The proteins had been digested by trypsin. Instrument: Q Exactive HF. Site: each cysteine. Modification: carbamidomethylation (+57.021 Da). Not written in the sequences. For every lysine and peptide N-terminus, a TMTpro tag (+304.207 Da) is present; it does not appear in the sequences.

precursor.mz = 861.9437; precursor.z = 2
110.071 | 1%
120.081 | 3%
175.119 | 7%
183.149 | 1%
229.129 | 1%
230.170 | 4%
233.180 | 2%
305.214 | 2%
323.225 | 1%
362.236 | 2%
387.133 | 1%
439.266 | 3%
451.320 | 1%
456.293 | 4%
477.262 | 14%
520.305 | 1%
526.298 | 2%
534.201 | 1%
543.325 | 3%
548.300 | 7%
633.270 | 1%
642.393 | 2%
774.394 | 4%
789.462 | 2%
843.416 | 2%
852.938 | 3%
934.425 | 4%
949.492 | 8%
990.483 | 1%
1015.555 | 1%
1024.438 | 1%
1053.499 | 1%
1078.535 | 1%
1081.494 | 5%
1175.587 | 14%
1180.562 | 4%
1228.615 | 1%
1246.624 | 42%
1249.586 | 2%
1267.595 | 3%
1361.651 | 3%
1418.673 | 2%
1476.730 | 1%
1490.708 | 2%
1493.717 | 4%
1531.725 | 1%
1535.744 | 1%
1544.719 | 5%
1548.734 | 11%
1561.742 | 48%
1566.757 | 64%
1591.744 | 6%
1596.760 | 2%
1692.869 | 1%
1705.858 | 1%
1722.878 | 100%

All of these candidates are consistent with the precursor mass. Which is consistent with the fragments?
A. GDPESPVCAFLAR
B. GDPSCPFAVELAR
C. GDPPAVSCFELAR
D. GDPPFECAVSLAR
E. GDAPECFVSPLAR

The answer is E, GDAPECFVSPLAR. Matching b and y ions: 5 for A, 5 for B, 5 for C, 5 for D and 18 for E.

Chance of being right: 0.99
Labelled peaks: 175.119 is y1; 456.293 is y4; 543.325 is y5; 642.393 is y6; 789.462 is y7; 949.492 is y8; 1078.535 is y9; 1175.587 is y10; 1246.624 is y11; 1361.651 is y12; 362.236 is b1; 477.262 is b2; 548.300 is b3; 774.394 is b5; 934.425 is b6; 1081.494 is b7; 1180.562 is b8; 1267.595 is b9; 229.129 is y2-NH3; 439.266 is y4-NH3; 526.298 is y5-NH3; 1228.615 is y11-H2O; 1249.586 is b9-H2O; 520.305 is a3; 1053.499 is a7; 852.938 is parent-H2O^2; 1722.878 is parent; 387.133 is internal-PEC; 534.201 is internal-PECF; 633.270 is internal-PECFV; 120.081 is imm. F; 305.214 is whole tag